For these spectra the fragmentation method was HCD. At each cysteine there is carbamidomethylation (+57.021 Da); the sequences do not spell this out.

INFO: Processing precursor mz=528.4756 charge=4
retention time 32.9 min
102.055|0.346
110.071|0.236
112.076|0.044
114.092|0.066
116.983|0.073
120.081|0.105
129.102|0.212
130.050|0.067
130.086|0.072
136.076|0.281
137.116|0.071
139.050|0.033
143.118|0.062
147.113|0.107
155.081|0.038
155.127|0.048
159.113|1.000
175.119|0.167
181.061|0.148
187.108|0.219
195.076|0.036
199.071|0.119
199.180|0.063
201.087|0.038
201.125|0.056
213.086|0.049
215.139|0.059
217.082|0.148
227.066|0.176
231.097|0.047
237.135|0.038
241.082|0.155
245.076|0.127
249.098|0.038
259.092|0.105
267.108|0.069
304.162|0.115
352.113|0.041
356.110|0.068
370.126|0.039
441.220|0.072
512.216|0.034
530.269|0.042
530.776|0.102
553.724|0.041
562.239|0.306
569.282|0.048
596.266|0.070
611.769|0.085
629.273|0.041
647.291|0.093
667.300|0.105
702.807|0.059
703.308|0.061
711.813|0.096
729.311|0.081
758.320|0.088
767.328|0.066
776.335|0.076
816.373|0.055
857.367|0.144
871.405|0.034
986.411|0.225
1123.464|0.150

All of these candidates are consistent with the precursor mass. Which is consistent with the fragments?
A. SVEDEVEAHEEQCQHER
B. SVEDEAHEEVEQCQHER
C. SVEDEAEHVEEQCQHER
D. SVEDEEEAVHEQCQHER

Candidate D. Per candidate, the matched b and y ions number 9 for A, 9 for B, 9 for C and 14 for D.

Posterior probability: 0.99
Labelled peaks: 175.119: y1, 304.162: y2, 441.220: y3, 569.282: y4, 729.311: y5, 857.367: y6, 986.411: y7, 1123.464: y8, 562.239: y8^2, 611.769: y9^2, 647.291: y10^2, 711.813: y11^2, 776.335: y12^2, 187.108: b2, 553.724: y8-NH3^2, 702.807: y11-H2O^2, 767.328: y12-H2O^2, 159.113: a2, 201.087: int. EA, 217.082: int. ED-CO, 227.066: int. ED-H2O, 231.097: int. EE-CO, 237.135: int. VH, 241.082: int. EE-H2O, 245.076: int. ED, 249.098: int. HE-H2O, 259.092: int. EE, 267.108: int. HE, 102.055: E immonium, 110.071: H immonium, 703.308: y11-H2O^2 M+1